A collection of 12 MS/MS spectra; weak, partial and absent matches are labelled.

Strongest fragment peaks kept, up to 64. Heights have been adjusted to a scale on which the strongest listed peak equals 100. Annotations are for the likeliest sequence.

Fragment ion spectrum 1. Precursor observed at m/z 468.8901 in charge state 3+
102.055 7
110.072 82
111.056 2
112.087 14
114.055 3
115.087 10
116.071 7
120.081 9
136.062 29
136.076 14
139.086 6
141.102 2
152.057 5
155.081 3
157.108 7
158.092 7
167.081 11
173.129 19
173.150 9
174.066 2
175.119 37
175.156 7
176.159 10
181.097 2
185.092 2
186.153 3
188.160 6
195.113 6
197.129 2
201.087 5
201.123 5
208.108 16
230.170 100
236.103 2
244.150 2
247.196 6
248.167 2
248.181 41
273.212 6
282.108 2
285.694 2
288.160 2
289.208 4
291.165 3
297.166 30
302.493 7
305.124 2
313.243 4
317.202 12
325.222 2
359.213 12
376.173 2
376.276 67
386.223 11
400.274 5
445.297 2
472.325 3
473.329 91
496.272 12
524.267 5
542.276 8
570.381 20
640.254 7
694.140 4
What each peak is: 376.276: y1 | 473.329: y2 | 570.381: y3 | 285.694: y3^2+ | 317.202: b1 | 386.223: b2-H3PO4 | 640.254: b4-H3PO4 | 289.208: a1 | 230.170: whole tag
Assignment: [+229.1629]-SS[+79.9663]SS[+79.9663]PPPK[+229.1629]
Conf.: 45%
Not ruled out: [+229.1629]-SSS[+79.9663]S[+79.9663]PPPK[+229.1629] (prob. 35%); [+229.1629]-SS[+79.9663]S[+79.9663]SPPPK[+229.1629] (prob. 15%)

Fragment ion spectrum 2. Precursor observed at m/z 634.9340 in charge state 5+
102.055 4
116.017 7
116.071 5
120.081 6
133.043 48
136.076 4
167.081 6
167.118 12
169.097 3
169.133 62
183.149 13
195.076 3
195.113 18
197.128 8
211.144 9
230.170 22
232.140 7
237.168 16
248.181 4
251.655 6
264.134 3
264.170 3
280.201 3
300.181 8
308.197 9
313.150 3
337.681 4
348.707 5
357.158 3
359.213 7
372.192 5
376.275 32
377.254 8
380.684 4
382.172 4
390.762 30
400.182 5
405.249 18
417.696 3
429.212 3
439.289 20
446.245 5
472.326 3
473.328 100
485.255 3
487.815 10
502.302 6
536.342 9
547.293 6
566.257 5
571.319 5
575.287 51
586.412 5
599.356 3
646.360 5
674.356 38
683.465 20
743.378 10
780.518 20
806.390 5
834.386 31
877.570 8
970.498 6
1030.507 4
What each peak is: none made
Assignment: unassigned

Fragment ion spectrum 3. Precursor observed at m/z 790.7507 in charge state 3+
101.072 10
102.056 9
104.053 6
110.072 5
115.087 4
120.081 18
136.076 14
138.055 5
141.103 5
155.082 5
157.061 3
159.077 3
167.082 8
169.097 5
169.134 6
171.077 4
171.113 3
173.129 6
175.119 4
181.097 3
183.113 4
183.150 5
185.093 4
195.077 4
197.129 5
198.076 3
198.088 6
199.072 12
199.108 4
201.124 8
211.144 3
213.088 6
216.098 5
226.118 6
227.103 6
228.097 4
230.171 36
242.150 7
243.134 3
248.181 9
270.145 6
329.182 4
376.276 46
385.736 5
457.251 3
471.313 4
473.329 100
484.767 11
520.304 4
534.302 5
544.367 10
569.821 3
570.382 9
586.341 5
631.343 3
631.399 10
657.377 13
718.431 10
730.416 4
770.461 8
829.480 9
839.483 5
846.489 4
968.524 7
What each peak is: none made
Assignment: unassigned

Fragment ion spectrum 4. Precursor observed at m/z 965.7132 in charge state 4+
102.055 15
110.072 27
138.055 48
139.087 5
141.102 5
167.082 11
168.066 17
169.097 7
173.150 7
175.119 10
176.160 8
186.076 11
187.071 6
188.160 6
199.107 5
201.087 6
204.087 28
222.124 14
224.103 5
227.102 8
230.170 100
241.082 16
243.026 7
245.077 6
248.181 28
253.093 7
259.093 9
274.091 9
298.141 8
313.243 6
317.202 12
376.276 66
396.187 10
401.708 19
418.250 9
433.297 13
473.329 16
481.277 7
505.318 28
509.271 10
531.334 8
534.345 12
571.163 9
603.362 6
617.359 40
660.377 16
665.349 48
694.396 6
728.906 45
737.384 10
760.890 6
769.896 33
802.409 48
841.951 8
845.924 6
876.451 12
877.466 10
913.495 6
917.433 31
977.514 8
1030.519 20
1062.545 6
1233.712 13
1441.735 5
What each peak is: none made
Assignment: no reliable match

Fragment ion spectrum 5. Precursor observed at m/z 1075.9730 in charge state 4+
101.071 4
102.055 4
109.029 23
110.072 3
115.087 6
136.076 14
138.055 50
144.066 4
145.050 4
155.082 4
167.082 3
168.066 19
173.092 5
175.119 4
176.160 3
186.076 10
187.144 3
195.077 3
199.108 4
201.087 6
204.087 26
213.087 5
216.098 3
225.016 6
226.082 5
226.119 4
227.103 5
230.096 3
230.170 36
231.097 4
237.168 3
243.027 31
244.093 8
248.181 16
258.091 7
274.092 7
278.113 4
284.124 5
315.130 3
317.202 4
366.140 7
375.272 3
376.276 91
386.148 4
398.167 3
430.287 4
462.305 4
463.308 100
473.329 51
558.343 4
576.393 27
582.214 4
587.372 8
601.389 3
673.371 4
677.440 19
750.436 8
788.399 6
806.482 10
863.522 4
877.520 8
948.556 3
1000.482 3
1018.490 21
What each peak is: none made
Assignment: no confident match

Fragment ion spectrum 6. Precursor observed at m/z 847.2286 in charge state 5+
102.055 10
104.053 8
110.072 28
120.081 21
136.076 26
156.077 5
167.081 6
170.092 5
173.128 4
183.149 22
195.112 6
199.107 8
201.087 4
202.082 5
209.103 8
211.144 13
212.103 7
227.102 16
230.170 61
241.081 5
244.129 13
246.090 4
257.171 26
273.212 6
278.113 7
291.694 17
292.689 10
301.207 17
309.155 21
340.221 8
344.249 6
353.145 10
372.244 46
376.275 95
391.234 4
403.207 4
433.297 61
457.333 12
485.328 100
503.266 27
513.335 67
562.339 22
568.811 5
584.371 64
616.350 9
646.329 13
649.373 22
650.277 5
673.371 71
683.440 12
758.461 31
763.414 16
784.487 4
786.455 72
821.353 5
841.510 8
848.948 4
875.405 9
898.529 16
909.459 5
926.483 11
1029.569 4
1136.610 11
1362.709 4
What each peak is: none made
Assignment: no reliable match

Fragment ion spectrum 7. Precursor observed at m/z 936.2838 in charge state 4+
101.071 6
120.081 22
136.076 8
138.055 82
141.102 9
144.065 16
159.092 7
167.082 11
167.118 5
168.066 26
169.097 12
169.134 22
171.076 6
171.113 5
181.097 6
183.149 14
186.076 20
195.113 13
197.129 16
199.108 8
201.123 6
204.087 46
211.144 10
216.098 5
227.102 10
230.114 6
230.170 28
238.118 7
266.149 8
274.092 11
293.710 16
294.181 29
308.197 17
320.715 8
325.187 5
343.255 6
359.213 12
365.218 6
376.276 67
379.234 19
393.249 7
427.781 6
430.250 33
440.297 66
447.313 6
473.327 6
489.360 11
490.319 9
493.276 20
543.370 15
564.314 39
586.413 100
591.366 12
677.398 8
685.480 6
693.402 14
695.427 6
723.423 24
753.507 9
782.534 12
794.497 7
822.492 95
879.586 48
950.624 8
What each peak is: none made
Assignment: no peptide assigned

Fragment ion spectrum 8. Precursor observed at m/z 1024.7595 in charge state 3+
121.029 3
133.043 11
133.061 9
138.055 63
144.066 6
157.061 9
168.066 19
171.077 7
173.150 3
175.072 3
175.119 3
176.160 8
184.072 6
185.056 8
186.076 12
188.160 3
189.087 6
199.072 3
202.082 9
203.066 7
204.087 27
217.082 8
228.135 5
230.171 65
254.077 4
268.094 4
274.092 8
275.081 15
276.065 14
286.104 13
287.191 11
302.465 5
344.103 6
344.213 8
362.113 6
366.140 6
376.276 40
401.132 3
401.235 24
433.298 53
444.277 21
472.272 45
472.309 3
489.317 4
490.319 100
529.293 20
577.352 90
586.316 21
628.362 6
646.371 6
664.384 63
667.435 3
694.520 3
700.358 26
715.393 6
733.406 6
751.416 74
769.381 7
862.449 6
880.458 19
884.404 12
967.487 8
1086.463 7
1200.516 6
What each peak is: none made
Assignment: none found

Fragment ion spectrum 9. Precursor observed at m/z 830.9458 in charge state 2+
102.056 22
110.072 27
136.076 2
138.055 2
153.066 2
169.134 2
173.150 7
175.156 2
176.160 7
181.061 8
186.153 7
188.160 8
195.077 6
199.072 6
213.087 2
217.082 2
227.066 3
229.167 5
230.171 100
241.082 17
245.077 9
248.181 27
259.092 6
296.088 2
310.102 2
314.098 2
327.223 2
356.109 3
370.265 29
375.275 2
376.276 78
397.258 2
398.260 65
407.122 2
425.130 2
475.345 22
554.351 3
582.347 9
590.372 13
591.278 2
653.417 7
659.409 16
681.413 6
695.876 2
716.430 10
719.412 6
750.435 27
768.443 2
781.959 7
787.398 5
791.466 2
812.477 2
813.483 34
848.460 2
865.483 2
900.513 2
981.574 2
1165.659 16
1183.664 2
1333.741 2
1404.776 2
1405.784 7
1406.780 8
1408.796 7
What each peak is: 376.276: y1 | 659.409: y3 | 716.430: y4 | 813.483: y5 | 327.223: b1 | 398.260: b2 | 582.347: b4 | 681.413: b5 | 981.574: y7-H3PO4 | 1165.659: y9-H3PO4 | 750.435: b6-H3PO4 | 370.265: a2 | 554.351: a4 | 653.417: a5 | 781.959: p-H3PO4^2+ | 230.171: whole tag
Assignment: [+229.1629]-PAPSVS[+79.9663]PGPWK[+229.1629]
Conf.: 99%
Monoisotopic mass: 1659.8791 Da

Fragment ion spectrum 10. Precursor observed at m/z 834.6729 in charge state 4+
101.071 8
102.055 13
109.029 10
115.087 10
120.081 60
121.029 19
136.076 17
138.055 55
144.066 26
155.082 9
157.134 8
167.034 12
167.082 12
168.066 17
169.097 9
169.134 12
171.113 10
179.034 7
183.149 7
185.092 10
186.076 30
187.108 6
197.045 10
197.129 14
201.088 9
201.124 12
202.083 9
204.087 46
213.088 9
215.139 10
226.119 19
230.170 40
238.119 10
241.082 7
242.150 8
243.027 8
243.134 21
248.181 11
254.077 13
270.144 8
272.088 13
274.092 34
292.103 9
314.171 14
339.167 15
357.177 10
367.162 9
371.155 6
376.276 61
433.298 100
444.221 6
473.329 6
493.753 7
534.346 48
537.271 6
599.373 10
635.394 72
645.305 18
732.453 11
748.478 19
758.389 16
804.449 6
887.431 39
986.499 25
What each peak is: none made
Assignment: none found

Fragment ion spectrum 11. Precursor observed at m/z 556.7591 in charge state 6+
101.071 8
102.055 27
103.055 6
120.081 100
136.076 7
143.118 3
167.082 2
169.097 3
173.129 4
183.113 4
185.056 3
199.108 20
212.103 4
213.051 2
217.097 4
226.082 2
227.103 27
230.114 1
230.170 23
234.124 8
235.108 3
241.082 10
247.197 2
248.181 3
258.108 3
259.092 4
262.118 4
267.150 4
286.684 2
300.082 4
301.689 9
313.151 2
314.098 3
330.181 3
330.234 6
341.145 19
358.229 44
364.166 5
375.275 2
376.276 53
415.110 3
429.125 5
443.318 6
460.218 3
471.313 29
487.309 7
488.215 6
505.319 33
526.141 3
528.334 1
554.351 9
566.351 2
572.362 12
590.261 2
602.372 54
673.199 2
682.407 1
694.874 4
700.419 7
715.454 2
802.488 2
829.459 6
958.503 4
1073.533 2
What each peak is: none made
Assignment: not identified

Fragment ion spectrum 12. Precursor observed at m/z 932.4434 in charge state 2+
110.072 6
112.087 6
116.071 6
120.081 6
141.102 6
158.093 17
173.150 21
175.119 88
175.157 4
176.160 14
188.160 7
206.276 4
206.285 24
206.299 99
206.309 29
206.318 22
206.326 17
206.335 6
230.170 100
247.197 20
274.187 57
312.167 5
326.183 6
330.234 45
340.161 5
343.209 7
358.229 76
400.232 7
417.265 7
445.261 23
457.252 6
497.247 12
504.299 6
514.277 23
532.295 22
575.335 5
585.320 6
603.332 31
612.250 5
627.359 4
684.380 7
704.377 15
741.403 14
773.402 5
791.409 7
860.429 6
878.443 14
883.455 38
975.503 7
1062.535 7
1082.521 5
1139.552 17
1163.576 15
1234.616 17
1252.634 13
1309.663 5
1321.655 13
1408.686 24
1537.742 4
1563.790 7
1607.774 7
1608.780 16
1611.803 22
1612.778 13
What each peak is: 175.119: y1 | 274.187: y2 | 612.250: y6 | 358.229: b1 | 445.261: b2 | 532.295: b3 | 603.332: b4 | 704.377: b5 | 791.409: b6 | 878.443: b7 | 1082.521: b9 | 1139.552: b10 | 1252.634: b11 | 1309.663: b12 | 158.093: y1-NH3 | 343.209: y3-H3PO4 | 400.232: y4-H3PO4 | 457.252: y5-H3PO4 | 627.359: y7-H3PO4 | 684.380: y8-H3PO4 | 741.403: y9-H3PO4 | 975.503: y11-H3PO4 | 1062.535: y12-H3PO4 | 1163.576: y13-H3PO4 | 1321.655: y15-H3PO4 | 1408.686: y16-H3PO4 | 514.277: b3-H2O | 585.320: b4-H2O | 773.402: b6-H2O | 860.429: b7-H2O | 1234.616: b11-H2O | 330.234: a1 | 417.265: a2 | 504.299: a3 | 575.335: a4 | 883.455: p-H3PO4^2+ | 112.087: imm R-NH3 | 120.081: imm F | 230.170: whole tag
Assignment: [+229.1629]-QSSATSSFGGLGGGS[+79.9663]VR
Conf.: 99%
Monoisotopic mass: 1862.8727 Da

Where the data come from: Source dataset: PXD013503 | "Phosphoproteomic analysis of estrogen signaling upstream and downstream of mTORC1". Sample species: Homo sapiens. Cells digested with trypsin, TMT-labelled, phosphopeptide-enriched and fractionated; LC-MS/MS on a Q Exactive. Data acquired on Q Exactive.